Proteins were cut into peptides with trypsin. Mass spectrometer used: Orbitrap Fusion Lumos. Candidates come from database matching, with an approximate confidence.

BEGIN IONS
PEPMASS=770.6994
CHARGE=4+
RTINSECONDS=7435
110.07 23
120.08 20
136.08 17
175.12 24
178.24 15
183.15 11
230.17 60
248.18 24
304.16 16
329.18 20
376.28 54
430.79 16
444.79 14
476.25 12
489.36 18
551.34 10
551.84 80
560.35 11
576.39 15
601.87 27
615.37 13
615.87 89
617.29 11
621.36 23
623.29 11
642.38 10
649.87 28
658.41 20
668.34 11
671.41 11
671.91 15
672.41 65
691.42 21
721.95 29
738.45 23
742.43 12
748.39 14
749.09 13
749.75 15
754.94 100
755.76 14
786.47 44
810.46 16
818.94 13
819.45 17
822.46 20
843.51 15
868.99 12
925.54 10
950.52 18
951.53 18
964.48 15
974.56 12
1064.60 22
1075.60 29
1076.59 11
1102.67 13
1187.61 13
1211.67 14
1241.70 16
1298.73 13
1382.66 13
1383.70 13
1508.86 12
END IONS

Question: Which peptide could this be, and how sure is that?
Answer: [TMT6plex]-K[TMT6plex]MGLVDQLVEPLGPGLK[TMT6plex]PSEER (prob. 99%)

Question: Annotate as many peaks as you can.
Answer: y1+ (175.12), whole tag (230.17), y2+ (304.16), b4++ (444.79), b6++ (551.84), b7++ (615.87), y5+ (617.29), y9++ (621.36), y10++ (649.87), b8++ (672.41), b9++ (721.95), y12++ (754.94), b10++ (786.47), y13-H2O++ (810.46), y13++ (819.45), y14++ (868.99), y15++ (925.54), b6+ (1102.67), y9+ (1241.70), y10+ (1298.73), y12+ (1508.86)